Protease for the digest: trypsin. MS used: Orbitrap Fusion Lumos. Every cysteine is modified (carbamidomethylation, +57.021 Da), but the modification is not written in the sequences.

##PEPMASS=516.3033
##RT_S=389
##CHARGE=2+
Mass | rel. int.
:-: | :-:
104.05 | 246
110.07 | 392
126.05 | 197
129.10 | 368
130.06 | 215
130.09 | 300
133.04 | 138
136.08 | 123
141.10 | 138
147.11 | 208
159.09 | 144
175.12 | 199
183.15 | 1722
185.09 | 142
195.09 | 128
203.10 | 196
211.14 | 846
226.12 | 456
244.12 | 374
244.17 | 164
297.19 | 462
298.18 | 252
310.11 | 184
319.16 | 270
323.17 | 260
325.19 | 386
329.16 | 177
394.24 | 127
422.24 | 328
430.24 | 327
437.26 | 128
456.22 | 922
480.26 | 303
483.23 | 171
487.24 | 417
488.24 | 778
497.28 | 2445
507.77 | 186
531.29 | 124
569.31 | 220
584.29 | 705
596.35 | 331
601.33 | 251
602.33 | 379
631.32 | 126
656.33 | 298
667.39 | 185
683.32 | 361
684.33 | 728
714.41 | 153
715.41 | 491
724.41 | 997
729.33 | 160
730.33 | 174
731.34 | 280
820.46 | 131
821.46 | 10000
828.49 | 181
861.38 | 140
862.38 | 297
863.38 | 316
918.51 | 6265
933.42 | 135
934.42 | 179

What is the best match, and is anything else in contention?
LPPGAVPPGAR
Assignment confidence: 99%

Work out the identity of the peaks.
* 175.12 = y1
* 183.15 = a2
* 211.14 = b2
* 226.12 = PGA internal
* 323.17 = PPGA internal
* 325.19 = PGAV internal
* 422.24 = PPGAV internal
* 480.26 = y5-NH3
* 497.28 = y5
* 596.35 = y6
* 667.39 = y7
* 724.41 = y8
* 821.46 = y9
* 918.51 = y10
Apparently also in the isolation window: RDGWPAMCIHGDK, charge 3, m/z 514.90; its peaks: y1 147.11, y3 319.16, b3 329.16, y4 456.22, y5 569.31, b6 683.32, y6 729.33